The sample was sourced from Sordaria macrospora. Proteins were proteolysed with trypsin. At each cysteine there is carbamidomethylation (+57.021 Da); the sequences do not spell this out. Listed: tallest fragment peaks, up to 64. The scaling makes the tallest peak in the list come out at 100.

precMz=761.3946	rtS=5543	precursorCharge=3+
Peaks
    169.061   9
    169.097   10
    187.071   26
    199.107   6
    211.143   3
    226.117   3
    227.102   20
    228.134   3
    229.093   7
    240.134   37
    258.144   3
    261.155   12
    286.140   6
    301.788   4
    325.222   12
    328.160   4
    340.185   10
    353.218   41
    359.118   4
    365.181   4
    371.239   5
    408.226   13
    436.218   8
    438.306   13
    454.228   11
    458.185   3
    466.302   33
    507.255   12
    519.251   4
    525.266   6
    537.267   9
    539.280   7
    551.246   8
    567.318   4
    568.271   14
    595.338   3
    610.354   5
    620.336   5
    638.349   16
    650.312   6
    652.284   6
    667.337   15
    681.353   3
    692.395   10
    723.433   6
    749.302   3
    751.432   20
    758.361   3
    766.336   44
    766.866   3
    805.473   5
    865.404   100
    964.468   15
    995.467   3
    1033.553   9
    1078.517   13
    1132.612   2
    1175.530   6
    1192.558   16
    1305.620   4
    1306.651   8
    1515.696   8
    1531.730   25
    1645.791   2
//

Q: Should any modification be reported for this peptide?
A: No, none to report.

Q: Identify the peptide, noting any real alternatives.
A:
  EGVPAALLPEINNVVNDEFNK - 99%

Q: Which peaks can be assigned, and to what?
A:
865.404 → y7
766.336 → y6
353.218 → int PAAL
240.134 → int PAA
466.302 → int PAALL
187.071 → b2
1531.730 → y13
227.102 → int PE
751.432 → b8
638.349 → b7
1192.558 → y10
964.468 → y8
667.337 → int PEINNV
568.271 → int PEINN
408.226 → y3
1078.517 → y9
261.155 → y2
507.255 → b6-H2O
454.228 → b5
169.097 → int PA
340.185 → int LPE
169.061 → b2-H2O
537.267 → y4
436.218 → b5-H2O
229.093 → int NN
525.266 → b6
286.140 → b3
199.107 → int PE-CO
1175.530 → y10-NH3
652.284 → y5
610.354 → a7
620.336 → b7-H2O
359.118 → int NDE
328.160 → int NNV
365.181 → b4-H2O
519.251 → y4-H2O
228.134 → int IN
458.185 → int VNDE
258.144 → a3
749.302 → y6-NH3
211.143 → int LP